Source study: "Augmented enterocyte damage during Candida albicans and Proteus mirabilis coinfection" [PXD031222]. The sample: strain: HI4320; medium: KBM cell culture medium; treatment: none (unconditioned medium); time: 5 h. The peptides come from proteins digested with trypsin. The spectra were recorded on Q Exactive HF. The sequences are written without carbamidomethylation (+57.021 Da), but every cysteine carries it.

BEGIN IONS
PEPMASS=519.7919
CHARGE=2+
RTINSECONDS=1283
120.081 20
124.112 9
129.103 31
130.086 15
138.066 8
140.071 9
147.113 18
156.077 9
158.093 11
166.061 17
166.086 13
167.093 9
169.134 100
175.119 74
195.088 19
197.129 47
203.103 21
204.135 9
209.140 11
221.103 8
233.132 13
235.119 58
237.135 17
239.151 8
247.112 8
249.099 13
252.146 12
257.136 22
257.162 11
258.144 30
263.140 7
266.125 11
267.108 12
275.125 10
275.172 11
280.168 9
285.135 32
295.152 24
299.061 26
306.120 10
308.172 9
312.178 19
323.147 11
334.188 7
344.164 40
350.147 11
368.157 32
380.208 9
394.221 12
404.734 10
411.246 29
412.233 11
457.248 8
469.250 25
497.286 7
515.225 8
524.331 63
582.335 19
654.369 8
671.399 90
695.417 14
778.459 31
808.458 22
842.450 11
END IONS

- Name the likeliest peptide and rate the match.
  PVM[Oxidation]IIGHQK
Match probability: 0.99

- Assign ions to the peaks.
  147.113  y1 +K
275.172  y2 +Q
412.233  y3 +H
469.250  y4 +G
582.335  y5 +I
695.417  y6 +I
842.450  y7 +M[Oxidation]
197.129  b2 +PV
344.164  b3 +M[Oxidation]
457.248  b4 +I
129.103  y1-H2O
130.086  y1-NH3
257.162  y2-H2O
258.144  y2-NH3
394.221  y3-H2O
778.459  y7-CH4SO
280.168  b3-CH4SO
169.134  a2
308.172  int IGH
323.147  int GHQ